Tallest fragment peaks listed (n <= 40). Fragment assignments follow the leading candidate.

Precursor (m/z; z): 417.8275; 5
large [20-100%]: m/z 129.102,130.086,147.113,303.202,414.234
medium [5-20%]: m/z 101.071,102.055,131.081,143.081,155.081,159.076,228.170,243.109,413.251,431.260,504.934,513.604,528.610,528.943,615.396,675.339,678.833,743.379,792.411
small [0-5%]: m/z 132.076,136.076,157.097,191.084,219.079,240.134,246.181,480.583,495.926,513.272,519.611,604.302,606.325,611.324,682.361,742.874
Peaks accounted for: 129.102 -> y1-H2O | 147.113 -> y1 | 303.202 -> y3 | 130.086 -> y1-NH3 | 101.071 -> imm Q | 528.943 -> b13³⁺ 13C | 528.610 -> b13³⁺ | 102.055 -> imm E | 431.260 -> y4 | 228.170 -> b2 | 792.411 -> b13²⁺ | 413.251 -> y4-H2O | 504.934 -> b12³⁺ | 246.181 -> y2 | 136.076 -> imm Y
Proposed peptides:
1. VKNQYEKHKEVEAAQGVK, probability 90%
Modifications: none
Precursor mass error: -0.2 ppm
Matched intensity: 60%
Cleavages seen: 7 of 17
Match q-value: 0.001
Protein match: Eukaryotic translation initiation factor 5B (EIF5B, O60841)
Protein positions: 915-932
Species: Homo sapiens
Neutral mass: 2084.101 Da
Order not fixed by the main ion series: V1-K2, N3-E12

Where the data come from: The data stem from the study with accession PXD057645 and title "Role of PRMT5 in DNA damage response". Taxon: Homo sapiens. Recorded for this sample: treatment: untreated. The peptides come from proteins digested with trypsin. Fragment spectra were generated by HCD and measured on Orbitrap Exploris 240.